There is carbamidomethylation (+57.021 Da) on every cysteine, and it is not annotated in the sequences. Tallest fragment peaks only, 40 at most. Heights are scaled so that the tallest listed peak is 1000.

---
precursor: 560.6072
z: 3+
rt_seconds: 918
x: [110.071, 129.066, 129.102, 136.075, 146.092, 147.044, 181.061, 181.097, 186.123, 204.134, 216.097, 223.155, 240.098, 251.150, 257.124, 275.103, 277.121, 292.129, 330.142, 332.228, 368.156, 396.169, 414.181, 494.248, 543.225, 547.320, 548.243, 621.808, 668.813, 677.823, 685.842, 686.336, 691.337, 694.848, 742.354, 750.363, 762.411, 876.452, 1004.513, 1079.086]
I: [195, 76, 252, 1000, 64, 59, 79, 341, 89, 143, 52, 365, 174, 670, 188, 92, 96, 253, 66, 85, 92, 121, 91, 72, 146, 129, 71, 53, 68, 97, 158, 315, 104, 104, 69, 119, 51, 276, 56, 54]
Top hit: YQQQQQGGSQSQKGK
Estimated confidence: near certain, 99%
Chemical formula: C68H110N24O26
Mass error: -1.5 ppm
Share of listed intensity explained: 55%
Backbone bonds with an ion: 8 of 14
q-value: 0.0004
Order not fixed by the main ion series: Y1-Q2, S9-Q10, S11-Q12, G14-K15
Annotation:
| m/z | ion |
|---|---|
| 204.134 | y(2) |
| 332.228 | y(3) |
| 547.320 | y(5) |
| 762.411 | y(7) |
| 876.452 | y(9) |
| 1004.513 | y(10) |
| 694.848 | y(13)++ |
| 292.129 | b(2) |
| 548.243 | b(4) |
| 129.102 | y(1)-H2O |
| 186.123 | y(2)-H2O |
| 494.248 | y(10)-NH3++ |
| 621.808 | y(12)-H2O++ |
| 685.842 | y(13)-H2O++ |
| 686.336 | y(13)-NH3++ |
| 750.363 | y(14)-NH3++ |
| 275.103 | b(2)-NH3 |
| 216.097 | int(SQ) |
| 257.124 | int(QQ) |
| 330.142 | int(QGGS) |
| 136.075 | imm. Y |

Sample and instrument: The digesting enzyme was trypsin. Instrument: Orbitrap Exploris 480 (fragmentation by HCD).